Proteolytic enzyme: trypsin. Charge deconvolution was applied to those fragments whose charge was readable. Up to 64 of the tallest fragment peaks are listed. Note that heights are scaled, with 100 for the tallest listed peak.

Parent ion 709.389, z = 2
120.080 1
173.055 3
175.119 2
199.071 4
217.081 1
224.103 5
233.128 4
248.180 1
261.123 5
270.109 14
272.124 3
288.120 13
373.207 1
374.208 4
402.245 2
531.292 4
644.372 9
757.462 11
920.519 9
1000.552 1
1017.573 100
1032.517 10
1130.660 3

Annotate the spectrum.
175.119  y1 +R
402.245  y3 +NL
531.292  y4 +E
644.372  y5 +I
757.462  y6 +L
920.519  y7 +Y
1017.573  y8 +P
1130.660  y9 +L
217.081  b2 +ES
288.120  b3 +A
1000.552  y8-NH3
199.071  b2-H2O
270.109  b3-H2O
233.128  internal PY-CO
261.123  internal PY
374.208  internal LPY

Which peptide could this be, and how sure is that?
ESALPYLIENLR (0.99)

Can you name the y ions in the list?
y1, y3, y4, y5, y6, y7, y8 and y9.

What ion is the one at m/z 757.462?
At m/z 757.462: y6, corresponding to the last 6 residues (LIENLR), charge 1+.